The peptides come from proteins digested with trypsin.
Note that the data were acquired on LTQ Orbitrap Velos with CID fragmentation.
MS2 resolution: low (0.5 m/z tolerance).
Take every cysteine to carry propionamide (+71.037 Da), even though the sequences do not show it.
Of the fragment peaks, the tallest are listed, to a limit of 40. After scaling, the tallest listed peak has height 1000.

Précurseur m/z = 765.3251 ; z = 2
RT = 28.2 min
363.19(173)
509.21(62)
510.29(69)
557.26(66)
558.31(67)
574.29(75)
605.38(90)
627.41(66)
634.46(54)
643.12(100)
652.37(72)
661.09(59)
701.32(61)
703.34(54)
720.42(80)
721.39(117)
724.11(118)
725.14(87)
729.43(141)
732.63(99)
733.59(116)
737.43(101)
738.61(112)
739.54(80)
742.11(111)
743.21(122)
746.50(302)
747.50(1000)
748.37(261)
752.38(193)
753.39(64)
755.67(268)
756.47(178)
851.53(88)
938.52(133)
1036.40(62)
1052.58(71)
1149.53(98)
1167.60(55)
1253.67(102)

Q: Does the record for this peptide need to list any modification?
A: Yes, it carries oxidation on M2 and oxidation on M8.

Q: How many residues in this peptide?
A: Residue count: 13.

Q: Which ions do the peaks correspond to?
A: 363.19 (y3 +TDK) | 605.38 (y5 +EI) | 752.38 (y6 +M[+15.9949]) | 851.53 (y7 +V) | 938.52 (y8 +S) | 1052.58 (y9 +N) | 1253.67 (y11 +SN) | 627.41 (y11++) | 1167.60 (b10) | 574.29 (b5-H2O) | 1036.40 (b9-H2O) | 1149.53 (b10-H2O or y10-NH3) | 753.39 (y6 iso1)

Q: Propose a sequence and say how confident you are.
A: EM[+15.9949]SNNSVM[+15.9949]EITDK (0.99)

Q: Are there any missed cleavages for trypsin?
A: The peptide contains none.

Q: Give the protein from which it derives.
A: Transcription termination factor Rho (rho, Q180Y6), residues 496 to 508.

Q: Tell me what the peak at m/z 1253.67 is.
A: m/z 1253.67 represents y11, namely the last 11 residues (SNNSVMEITDK), charge 1+.

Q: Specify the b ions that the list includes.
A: b10.